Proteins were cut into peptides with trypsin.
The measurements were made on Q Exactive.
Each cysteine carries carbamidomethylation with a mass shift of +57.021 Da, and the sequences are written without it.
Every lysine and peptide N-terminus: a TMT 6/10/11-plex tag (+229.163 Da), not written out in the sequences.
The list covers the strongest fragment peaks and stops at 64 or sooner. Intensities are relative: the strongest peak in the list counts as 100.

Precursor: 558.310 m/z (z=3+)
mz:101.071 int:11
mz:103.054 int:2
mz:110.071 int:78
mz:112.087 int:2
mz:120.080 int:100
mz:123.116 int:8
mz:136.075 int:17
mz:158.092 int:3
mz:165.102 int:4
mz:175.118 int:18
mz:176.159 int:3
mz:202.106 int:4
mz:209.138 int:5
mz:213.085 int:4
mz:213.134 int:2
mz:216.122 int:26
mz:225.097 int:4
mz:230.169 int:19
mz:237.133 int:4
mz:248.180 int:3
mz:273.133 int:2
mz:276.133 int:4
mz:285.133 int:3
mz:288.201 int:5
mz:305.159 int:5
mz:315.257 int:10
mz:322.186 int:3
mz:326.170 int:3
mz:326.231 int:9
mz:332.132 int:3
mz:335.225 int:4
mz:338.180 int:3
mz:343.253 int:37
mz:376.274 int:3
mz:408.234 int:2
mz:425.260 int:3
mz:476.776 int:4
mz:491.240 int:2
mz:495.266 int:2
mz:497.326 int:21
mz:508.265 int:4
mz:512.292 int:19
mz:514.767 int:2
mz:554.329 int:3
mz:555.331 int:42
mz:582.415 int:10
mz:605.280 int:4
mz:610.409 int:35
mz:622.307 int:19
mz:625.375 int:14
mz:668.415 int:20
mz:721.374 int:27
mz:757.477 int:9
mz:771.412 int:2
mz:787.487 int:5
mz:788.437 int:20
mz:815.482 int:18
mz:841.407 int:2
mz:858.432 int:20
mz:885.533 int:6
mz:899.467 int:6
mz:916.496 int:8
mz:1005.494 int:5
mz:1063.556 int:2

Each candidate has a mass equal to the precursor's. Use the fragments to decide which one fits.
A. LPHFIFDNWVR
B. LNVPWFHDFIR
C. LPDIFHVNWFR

(C)

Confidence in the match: 99%
Matched peaks:
m/z 110.071: imm. H
m/z 112.087: imm. R-NH3
m/z 120.080: imm. F
m/z 158.092: y1-NH3
m/z 175.118: y1
m/z 209.138: HV-CO internal
m/z 213.085: PD internal
m/z 230.169: cleaved tag
m/z 237.133: HV internal
m/z 285.133: FH internal
m/z 305.159: y2-NH3
m/z 315.257: a1
m/z 322.186: y2
m/z 326.170: PDI internal
m/z 343.253: b1
m/z 476.776: b6++
m/z 491.240: y3-NH3
m/z 508.265: y3
m/z 555.331: b3
m/z 605.280: y4-NH3
m/z 622.307: y4
m/z 668.415: b4
m/z 721.374: y5
m/z 787.487: a5
m/z 815.482: b5
m/z 841.407: y6-NH3
m/z 858.432: y6
m/z 1005.494: y7